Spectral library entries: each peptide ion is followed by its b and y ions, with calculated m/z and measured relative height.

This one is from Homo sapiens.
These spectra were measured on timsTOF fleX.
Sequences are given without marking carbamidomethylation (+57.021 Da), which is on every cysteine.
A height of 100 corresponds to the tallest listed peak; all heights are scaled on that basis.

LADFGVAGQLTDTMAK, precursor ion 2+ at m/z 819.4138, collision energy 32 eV
447.22	34	b4
450.24	31	y4
504.25	20	b5
565.27	21	y5
603.31	56	b6
666.31	100	y6
674.35	86	b7
731.37	15	b8
779.40	79	y7
859.43	47	b9
907.46	53	y8
964.48	15	y9
972.51	43	b10
1035.51	61	y10
1073.56	48	b11
1134.58	60	y11
1188.59	40	b12
1191.60	28	y12
1338.67	37	y13
1491.71	35	b15

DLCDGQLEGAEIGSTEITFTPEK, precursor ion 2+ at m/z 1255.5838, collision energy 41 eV
561.20	15	b5
689.26	100	b6
722.37	35	y6
835.46	95	y7
1152.58	76	y10
1188.48	65	b11
1209.60	63	y11

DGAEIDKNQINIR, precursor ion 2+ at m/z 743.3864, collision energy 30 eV
373.14	92	b4
601.25	50	b6
643.39	93	y5
885.53	100	y7
1311.65	16	b12

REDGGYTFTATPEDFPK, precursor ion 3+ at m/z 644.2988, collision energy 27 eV
390.17	41	b7++
391.23	33	y3
506.26	45	y4
514.23	57	b9++
515.22	45	b5
549.75	40	b10++
576.78	61	y10++
600.27	38	b11++
635.30	35	y5
678.28	54	b6
732.36	100	y6
779.33	64	b7
833.40	60	y7
904.44	34	y8
926.40	28	b8
1005.49	12	y9
1027.45	6	b9
1098.49	21	b10
1199.53	38	b11
1253.60	25	y11